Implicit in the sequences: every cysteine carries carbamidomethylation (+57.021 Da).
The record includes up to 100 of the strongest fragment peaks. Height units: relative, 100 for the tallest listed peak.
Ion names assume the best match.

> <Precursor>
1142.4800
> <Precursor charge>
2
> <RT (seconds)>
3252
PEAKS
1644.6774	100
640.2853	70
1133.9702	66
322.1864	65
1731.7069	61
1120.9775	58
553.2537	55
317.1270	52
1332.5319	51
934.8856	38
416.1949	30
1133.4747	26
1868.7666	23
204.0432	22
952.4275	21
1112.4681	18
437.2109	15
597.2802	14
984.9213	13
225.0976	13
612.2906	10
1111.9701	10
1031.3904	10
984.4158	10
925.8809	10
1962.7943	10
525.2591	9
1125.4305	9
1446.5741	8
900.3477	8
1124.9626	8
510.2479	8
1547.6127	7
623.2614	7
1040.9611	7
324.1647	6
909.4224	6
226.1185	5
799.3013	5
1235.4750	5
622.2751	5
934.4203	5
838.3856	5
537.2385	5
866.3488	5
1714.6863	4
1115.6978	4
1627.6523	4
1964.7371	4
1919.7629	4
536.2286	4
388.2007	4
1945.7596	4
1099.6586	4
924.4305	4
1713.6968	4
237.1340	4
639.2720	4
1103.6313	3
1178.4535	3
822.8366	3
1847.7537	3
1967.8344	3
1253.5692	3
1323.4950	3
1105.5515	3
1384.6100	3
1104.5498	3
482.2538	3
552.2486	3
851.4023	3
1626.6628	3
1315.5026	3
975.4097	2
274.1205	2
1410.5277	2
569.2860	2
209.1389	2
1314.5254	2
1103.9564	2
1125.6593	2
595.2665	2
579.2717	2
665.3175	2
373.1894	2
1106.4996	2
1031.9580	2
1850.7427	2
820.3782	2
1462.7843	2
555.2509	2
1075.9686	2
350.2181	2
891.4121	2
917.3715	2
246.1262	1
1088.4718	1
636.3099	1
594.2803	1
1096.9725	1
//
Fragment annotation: y2 = 322.1864; y3 = 437.2109; y5 = 639.2720; y6 = 799.3013; y7 = 900.3477; y8 = 1031.3904; y9 = 1178.4535; y10 = 1235.4750; y11 = 1332.5319; y12 = 1446.5741; y13 = 1547.6127; y14 = 1644.6774; y14^2 = 822.8366; y15 = 1731.7069; y15^2 = 866.3488; y16 = 1868.7666; y16^2 = 934.8856; y17 = 1967.8344; y17^2 = 984.4158; y18^2 = 1040.9611; b1 = 204.0432; b2 = 317.1270; b3 = 416.1949; b4 = 553.2537; b5 = 640.2853; b7 = 838.3856; b8 = 952.4275; b10 = 1106.4996; b11 = 1253.5692; b12 = 1384.6100; b16 = 1847.7537; y11-H2O = 1314.5254; y11-NH3 = 1315.5026; y14-H2O = 1626.6628; y15-H2O = 1713.6968; y16-H2O = 1850.7427; y16-H2O^2 = 925.8809; y17-H2O^2 = 975.4097; y18-H2O^2 = 1031.9580; b5-H2O = 622.2751; b7-H2O = 820.3782; b8-H2O = 934.4203; b17-NH3 = 1945.7596; a3 = 388.2007; a4 = 525.2591; a5 = 612.2906; a8 = 924.4305; precursor-H2O^2 = 1133.4747; precursor-NH3^2 = 1133.9702; int. VH-CO = 209.1389; int. HS = 225.0976; int. VH = 237.1340; int. VHS = 324.1647; int. IVH = 350.2181; y17^2 M+1 = 984.9213; y14-H2O M+1 = 1627.6523; y15-H2O M+1 = 1714.6863
Candidate: (+43.01)-CIVHSPTNPGFMTCSDDFR (very strong, 99%)
Formula: C95H142N28O32S3
Theoretical neutral mass: 2282.9507 Da
Explained intensity: 80%
Protein: Cleavage stimulation factor subunit 1 (CSTF1, Q05048)
Residues: 402-420
Order not shown by the fragments: S15-D16, F18-R19

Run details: Organism: Homo sapiens. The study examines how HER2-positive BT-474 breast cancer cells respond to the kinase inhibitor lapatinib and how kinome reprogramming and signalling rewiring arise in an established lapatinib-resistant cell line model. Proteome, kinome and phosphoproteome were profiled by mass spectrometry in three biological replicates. The sample: strain: BT-474; material: cultured breast cancer cells; extract: full proteome, hydrophilic strong anion exchange fractionation; fraction: 10. Cleavage enzyme: trypsin. Fragmentation = HCD.